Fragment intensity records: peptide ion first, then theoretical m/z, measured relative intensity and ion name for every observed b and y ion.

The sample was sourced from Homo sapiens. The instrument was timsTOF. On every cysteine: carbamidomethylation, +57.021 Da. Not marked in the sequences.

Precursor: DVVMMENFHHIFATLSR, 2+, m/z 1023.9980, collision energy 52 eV
445.212 = 71 (b4+)
476.283 = 51 (y4+)
547.320 = 83 (y5+)
576.252 = 100 (b5+)
694.388 = 47 (y6+)
705.295 = 52 (b6+)
807.472 = 38 (y7+)
944.531 = 47 (y8+)
1081.590 = 27 (y9+)
1228.659 = 17 (y10+)

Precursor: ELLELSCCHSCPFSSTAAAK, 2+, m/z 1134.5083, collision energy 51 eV
289.187 = 100 (y3+)
356.218 = 54 (b3+)
461.272 = 78 (y5+)
485.261 = 42 (b4+)
635.336 = 67 (y7+)
1039.488 = 39 (y10+)
1126.520 = 62 (y11+)

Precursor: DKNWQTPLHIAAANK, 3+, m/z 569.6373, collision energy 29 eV
332.193 = 27 (y3+)
358.172 = 34 (b3+)
387.182 = 30 (b6++)
403.230 = 74 (y4+)
474.267 = 45 (y5+)
518.301 = 21 (y10++)
582.330 = 38 (y11++)
587.351 = 33 (y6+)
672.310 = 5 (b5+)
675.370 = 28 (y12++)
688.359 = 69 (b12++)
723.878 = 17 (b13++)
724.410 = 15 (y7+)
732.391 = 74 (y13++)
773.358 = 100 (b6+)
934.547 = 62 (y9+)
1035.595 = 31 (y10+)
1120.553 = 33 (b9+)